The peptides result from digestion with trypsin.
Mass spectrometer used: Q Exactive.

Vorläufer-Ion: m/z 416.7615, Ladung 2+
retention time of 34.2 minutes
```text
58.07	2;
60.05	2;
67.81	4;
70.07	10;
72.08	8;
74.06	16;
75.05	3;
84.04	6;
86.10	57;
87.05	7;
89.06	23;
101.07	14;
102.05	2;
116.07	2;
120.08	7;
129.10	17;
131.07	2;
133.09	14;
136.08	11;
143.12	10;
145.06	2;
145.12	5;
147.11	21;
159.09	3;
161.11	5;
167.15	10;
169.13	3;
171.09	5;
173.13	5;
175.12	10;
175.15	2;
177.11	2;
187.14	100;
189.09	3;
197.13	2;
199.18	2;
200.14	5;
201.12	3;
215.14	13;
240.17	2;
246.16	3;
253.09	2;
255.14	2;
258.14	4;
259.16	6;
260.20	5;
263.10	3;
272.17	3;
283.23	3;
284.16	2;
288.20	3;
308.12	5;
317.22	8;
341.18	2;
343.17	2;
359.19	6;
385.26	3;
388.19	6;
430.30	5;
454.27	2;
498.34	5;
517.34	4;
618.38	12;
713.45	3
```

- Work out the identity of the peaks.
  y2+ at 260.20 | y3+ at 317.22 | y4+ at 430.30 | y5+ at 517.34 | y6+ at 618.38 | b2+ at 215.14 | y1-H2O+ at 129.10 | y7-H2O+ at 713.45 | b2-H2O+ at 197.13 | a1+ at 74.06 | a2+ at 187.14 | SL-CO internal at 173.13 | TS internal at 189.09 | SL internal at 201.12 | SLG internal at 258.14 | TSLG internal at 359.19 | L/I immonium at 86.10

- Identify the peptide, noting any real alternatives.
  * TLTSLGLK: 99%

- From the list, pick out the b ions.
  b2.

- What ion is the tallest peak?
  The ion at m/z 187.14 is a2+, corresponding to the first 2 residues (TL), charge 1+, minus CO.

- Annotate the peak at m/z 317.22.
  mz=317.22; ion=y3+; description=the last 3 residues (GLK), charge 1+